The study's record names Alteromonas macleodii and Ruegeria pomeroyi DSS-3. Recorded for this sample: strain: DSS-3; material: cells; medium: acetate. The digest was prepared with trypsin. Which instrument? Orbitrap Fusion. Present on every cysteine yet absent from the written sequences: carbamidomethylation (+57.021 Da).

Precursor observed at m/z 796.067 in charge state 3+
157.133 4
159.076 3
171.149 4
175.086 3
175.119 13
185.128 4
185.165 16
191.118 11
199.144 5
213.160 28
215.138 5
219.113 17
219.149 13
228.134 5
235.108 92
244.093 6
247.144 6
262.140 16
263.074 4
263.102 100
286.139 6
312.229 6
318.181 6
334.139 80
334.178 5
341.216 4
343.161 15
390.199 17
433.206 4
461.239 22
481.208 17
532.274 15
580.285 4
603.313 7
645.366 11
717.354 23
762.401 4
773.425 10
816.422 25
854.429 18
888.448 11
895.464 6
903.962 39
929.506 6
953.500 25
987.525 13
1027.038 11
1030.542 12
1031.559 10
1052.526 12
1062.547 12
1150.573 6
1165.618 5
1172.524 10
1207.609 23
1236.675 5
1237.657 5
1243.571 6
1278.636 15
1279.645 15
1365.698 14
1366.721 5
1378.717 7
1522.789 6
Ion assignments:
y2	262.140
y4	390.199
y5	461.239
y6	532.274
y7	603.313
y8	717.354
y9	816.422
y10	929.506
y11	1030.542
y14	1365.698
y18^2+	854.429
y19^2+	903.962
y20^2+	953.500
y21^2+	1027.038
y22^2+	1062.547
b2	263.102
b3	334.139
b4	481.208
b5	580.285
b11	1172.524
b12	1243.571
y19-17^2+	895.464
a2	235.108
internal AL-28	157.133
internal VV-28	171.149
internal AL	185.128
internal LV-28	185.165
internal FA-28	191.118
internal VV	199.144
internal LV	213.160
internal LT	215.138
internal FA	219.113
internal FV-28	219.149
internal AGV	228.134
internal DAG	244.093
internal FV	247.144
internal VDA	286.139
internal AFV	318.181
internal VDAG	343.161
Shortlist:
#1 DFAFVVDAGVEALTLVNAAAGADK, carrying a sodium ion in place of a proton (+21.982 Da) at an undetermined site - 90%
From protein: Phenylalanine--tRNA ligase beta subunit (pheT, Q5LMS3)
Location: 712-735
Taxon: Ruegeria pomeroyi